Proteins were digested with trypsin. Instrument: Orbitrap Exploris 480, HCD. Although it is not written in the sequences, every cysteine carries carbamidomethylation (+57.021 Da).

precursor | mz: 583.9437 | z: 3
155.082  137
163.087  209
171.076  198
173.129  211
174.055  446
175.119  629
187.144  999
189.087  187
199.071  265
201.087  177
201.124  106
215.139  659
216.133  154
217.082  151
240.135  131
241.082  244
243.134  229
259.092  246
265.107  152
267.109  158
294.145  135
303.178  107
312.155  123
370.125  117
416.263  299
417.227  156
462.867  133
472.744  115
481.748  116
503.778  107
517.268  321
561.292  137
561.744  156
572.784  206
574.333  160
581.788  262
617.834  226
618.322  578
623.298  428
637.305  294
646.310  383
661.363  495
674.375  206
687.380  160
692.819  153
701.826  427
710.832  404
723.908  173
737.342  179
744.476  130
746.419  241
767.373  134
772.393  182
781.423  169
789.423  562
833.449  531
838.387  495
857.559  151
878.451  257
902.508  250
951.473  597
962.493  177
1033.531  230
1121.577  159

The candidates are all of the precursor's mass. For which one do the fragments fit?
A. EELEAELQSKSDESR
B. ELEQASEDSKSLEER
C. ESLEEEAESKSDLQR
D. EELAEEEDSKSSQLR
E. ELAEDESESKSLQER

C fits best. Match counts for b and y ions: 2 for A, 2 for B, 16 for C, 3 for D and 2 for E.

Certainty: near certain
Peak assignments:
| m/z | ion |
|---|---|
| 175.119 | y1+ |
| 189.087 | a2+ |
| 199.071 | b2-H2O+ |
| 217.082 | b2+ |
| 303.178 | y2+ |
| 312.155 | b3-H2O+ |
| 416.263 | y3+ |
| 417.227 | y7++ |
| 472.744 | y8-H2O++ |
| 481.748 | y8++ |
| 517.268 | y9++ |
| 572.784 | y10-H2O++ |
| 581.788 | y10++ |
| 618.322 | y5+ |
| 637.305 | y11-H2O++ |
| 646.310 | y11++ |
| 701.826 | y12-H2O++ |
| 710.832 | y12++ |
| 746.419 | y6+ |
| 767.373 | y13++ |
| 833.449 | y7+ |
| 962.493 | y8+ |
| 1033.531 | y9+ |